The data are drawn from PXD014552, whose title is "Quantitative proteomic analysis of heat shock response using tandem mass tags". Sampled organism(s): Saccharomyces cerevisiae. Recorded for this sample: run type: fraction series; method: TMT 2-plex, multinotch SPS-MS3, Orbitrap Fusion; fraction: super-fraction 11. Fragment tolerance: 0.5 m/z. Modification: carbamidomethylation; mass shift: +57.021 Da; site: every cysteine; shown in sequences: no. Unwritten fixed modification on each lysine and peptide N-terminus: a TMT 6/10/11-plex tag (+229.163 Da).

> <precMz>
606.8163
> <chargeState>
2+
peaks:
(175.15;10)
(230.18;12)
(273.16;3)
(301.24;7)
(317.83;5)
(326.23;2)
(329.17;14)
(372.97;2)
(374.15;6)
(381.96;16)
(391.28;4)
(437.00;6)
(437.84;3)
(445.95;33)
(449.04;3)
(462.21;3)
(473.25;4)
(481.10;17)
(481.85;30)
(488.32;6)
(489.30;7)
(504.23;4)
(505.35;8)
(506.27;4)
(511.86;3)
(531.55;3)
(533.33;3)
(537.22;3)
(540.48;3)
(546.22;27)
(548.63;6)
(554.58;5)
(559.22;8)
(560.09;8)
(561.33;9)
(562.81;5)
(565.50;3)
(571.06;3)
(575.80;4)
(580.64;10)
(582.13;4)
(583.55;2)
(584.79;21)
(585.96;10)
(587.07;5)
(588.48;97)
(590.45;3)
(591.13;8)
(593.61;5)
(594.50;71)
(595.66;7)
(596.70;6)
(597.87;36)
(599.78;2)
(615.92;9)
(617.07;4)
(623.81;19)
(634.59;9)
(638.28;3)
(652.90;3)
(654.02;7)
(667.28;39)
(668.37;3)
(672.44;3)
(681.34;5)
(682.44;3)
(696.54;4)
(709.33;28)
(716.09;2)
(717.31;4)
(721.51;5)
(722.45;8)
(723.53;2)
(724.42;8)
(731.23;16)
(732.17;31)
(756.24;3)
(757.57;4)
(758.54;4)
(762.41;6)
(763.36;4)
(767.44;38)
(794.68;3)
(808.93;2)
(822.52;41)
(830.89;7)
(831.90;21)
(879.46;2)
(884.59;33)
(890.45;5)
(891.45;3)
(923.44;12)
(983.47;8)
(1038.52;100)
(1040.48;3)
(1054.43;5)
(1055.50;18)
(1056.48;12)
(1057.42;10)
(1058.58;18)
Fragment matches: 175.15 = y1+; 391.28 = y3+; 504.23 = y4+; 667.28 = y5+; 724.42 = y6+; 884.59 = y7+; 329.17 = b1+; 489.30 = b2+; 546.22 = b3+; 709.33 = b4+; 822.52 = b5+; 923.44 = b6+; 1038.52 = b7+; 374.15 = y3-NH3+; 301.24 = a1+; 681.34 = a4+; 597.87 = parent-H2O++; 668.37 = y5+ M+1
Potential peptides:
  VCGYITDR, confident
Elemental formula: C49[13C]4H86N13[15N]O16S; Calculated monoisotopic mass: 1211.6171 Da; Precursor mass error: +0.7 ppm; Protein match: Alpha-1,2-mannosyltransferase MNN2 (MNN2, P38069); Order not fixed by the main ion series: none